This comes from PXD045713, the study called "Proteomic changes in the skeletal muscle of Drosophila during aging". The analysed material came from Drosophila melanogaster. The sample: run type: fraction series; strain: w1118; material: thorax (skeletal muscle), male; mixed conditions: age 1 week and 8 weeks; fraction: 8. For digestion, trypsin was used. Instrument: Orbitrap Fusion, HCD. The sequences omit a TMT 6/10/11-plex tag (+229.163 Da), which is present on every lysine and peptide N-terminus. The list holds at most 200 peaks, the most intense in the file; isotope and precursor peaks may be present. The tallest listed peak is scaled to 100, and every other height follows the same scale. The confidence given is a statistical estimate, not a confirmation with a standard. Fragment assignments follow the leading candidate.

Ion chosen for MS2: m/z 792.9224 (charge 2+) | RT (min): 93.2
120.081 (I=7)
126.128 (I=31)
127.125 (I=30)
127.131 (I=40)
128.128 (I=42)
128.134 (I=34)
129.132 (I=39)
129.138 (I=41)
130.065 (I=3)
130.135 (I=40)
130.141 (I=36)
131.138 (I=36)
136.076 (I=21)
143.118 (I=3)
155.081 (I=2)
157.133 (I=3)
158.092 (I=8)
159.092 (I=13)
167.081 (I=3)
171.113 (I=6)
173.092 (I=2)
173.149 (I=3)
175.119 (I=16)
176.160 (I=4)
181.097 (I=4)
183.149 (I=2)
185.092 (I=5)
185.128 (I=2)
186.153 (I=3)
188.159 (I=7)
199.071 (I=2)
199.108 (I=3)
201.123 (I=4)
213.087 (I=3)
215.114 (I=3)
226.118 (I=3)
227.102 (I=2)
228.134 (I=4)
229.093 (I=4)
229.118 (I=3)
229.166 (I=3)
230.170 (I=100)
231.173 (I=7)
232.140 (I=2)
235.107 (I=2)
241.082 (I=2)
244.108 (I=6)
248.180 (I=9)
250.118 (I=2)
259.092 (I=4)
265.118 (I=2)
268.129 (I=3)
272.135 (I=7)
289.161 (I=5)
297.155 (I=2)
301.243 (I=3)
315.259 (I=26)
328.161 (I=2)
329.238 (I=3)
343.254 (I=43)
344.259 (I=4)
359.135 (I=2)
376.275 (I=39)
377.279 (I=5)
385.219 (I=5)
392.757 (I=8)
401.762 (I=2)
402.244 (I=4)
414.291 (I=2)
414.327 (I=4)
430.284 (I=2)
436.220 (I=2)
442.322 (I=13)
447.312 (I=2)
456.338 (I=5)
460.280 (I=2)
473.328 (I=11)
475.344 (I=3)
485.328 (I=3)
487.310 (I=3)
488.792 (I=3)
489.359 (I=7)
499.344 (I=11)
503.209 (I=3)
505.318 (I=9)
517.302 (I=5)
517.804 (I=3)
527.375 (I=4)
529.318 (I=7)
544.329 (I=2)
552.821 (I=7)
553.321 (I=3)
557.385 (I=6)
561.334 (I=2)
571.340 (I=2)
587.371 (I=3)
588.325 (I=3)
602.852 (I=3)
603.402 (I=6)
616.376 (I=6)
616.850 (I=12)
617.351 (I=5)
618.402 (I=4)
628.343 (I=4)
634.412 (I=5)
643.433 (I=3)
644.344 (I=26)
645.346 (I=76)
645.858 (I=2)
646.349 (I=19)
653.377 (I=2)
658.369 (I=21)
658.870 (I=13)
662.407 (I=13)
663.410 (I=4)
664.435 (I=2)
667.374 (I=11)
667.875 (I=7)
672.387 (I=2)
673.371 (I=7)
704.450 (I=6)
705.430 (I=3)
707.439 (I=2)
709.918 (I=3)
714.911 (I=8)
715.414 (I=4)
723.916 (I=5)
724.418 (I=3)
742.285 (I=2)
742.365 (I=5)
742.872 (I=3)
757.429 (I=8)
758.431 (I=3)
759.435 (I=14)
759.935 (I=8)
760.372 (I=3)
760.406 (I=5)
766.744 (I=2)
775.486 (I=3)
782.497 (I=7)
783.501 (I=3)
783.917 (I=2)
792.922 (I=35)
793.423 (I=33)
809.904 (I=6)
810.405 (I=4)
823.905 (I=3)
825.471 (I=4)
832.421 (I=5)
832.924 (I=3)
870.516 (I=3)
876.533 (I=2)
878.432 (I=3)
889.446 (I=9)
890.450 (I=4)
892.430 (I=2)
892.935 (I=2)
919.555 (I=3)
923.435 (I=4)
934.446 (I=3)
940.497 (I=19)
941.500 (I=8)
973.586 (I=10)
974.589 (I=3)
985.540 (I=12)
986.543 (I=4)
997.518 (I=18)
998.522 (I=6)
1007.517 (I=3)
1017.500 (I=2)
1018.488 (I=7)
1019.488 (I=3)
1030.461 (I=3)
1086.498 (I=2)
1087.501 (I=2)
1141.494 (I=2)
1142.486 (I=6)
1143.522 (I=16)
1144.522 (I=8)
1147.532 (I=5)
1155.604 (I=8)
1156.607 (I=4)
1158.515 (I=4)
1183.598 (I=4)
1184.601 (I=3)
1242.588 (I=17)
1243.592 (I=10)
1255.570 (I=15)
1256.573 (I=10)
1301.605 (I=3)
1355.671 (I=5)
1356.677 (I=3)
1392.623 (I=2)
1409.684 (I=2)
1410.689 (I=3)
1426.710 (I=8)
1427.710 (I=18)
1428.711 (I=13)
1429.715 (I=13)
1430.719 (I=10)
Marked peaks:
y1 175.119
y2 232.140
y3 289.161
y4 402.244
y5 588.325
y6 645.346
y7 760.372
y8 923.435
y9 1086.498
y10 1143.522
y11 1242.588
b1 343.254
b2 442.322
b3 499.344
b4 662.407
b5 825.471
b6 940.497
b7 997.518
b8 1183.598
y1-NH3 158.092
y2-NH3 215.114
y3-NH3 272.135
y4-NH3 385.219
y7-H2O 742.365
a1 315.259
a2 414.327
a4 634.412
a8 1155.604
precursor-H2O++ 783.917
precursor++ 792.922
internal IGG 228.134
internal DGW 359.135
Y immonium 136.076
W immonium 159.092
whole tag 230.170
reporter ion 126.128
reporter ion 127.125
reporter ion 127.131
reporter ion 128.128
reporter ion 128.134
reporter ion 129.132
reporter ion 129.138
reporter ion 130.135
reporter ion 130.141
reporter ion 131.138
whole tag isotope 231.173
b1 isotope 344.259
y6 isotope 646.349
b4 isotope 663.410
precursor++ isotope 793.423
b6 isotope 941.500
b7 isotope 998.522
y9 isotope 1087.501
y10 isotope 1144.522
a8 isotope 1156.607
b8 isotope 1184.601
y11 isotope 1243.592
Sequences that fit:
1. LVGYYDGWIGGR	high
Modified residues: only the fixed ones
Molecular formula: C72[13C]4H110N17[15N]O19
Calculated mass: 1583.8299 Da
Mass error: +0.2 ppm
Explained intensity: 57%
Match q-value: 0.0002
Observed mass: 1583.830 Da